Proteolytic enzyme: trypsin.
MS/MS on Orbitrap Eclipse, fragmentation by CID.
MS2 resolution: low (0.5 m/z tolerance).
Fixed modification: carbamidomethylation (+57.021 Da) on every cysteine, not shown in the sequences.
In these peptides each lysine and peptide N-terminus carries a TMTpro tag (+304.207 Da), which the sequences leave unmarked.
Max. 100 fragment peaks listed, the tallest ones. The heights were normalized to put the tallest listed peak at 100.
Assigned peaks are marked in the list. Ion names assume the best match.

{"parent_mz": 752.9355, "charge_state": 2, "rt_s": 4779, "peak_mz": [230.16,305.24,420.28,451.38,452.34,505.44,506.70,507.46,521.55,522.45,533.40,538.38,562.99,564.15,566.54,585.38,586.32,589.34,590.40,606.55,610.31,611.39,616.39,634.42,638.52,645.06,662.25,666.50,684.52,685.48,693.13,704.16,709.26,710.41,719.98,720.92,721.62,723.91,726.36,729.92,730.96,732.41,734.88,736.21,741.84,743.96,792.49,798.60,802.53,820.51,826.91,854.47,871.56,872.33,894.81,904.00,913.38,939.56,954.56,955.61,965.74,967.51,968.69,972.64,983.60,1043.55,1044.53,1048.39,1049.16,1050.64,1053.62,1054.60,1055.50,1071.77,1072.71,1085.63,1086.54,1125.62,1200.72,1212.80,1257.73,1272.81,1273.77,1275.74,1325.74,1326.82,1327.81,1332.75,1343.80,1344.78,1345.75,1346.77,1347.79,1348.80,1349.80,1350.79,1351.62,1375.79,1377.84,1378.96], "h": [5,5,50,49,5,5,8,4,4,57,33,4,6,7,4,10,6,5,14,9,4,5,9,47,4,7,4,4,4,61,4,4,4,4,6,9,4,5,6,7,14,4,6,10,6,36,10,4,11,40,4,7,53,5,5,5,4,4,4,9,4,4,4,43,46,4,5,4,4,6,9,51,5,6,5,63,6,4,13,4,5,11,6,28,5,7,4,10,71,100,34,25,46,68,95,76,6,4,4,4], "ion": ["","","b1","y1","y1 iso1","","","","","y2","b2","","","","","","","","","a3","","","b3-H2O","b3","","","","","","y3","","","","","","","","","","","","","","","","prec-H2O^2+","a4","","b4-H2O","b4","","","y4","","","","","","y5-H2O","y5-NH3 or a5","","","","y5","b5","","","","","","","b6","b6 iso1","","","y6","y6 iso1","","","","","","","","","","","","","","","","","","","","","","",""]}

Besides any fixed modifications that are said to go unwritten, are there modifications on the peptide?
No, there is none to report.

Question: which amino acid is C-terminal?
K, that is, lysine.

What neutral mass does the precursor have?
M = (m/z − 1.00728) × 2 = 1503.856 Da.

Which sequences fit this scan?
DLTWYAK 99%

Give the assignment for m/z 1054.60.
What appears at m/z 1054.60 is b6, namely the first 6 residues (DLTWYA), charge 1+.

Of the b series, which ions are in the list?
b1, b2, b3, b4, b5 and b6.